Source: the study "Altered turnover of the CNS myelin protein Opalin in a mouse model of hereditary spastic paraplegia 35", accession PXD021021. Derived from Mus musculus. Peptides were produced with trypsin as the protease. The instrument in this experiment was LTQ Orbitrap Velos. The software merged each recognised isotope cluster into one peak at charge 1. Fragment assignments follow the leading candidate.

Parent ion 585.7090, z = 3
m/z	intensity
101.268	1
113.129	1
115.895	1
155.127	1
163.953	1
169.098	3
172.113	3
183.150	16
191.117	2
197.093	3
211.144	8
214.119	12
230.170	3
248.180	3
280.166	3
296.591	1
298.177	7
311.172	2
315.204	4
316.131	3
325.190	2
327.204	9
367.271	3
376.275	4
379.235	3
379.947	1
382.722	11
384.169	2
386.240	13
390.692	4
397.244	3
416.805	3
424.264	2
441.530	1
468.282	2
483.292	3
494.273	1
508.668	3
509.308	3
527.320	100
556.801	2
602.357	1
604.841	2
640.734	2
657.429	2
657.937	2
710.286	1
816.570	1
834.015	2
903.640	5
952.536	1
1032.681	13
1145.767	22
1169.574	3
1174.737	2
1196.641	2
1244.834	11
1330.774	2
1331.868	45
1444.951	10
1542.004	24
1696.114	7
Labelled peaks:
m/z 197.093: b2-NH3
m/z 214.119: b2
m/z 230.170: intact tag
m/z 280.166: int. PLS-H2O
m/z 298.177: int. PLS
m/z 311.172: b3
m/z 325.190: int. NPL
m/z 367.271: y2^2
m/z 376.275: y1
m/z 397.244: int. PLSV
m/z 416.805: y3^2
m/z 657.429: y8-H2O^2
m/z 903.640: y4
m/z 1032.681: y5
m/z 1145.767: y6
m/z 1244.834: y7
m/z 1331.868: y8
m/z 1444.951: y9
m/z 1542.004: y10
Call: VNPLSVLEAVK[TMT6plex]K[TMT6plex]
Confidence in the match: firm
Modified residues: a TMT 6/10/11-plex tag on K11 and a TMT 6/10/11-plex tag on K12
Calculated mass: 1754.1072 Da
Precursor error: -1.1 ppm
Share of listed intensity explained: 43%
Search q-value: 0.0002
Protein: Peroxiredoxin-like 2A (Prxl2a, Q9CYH2)
Residues: 196-207
Measured neutral mass: 1754.105 Da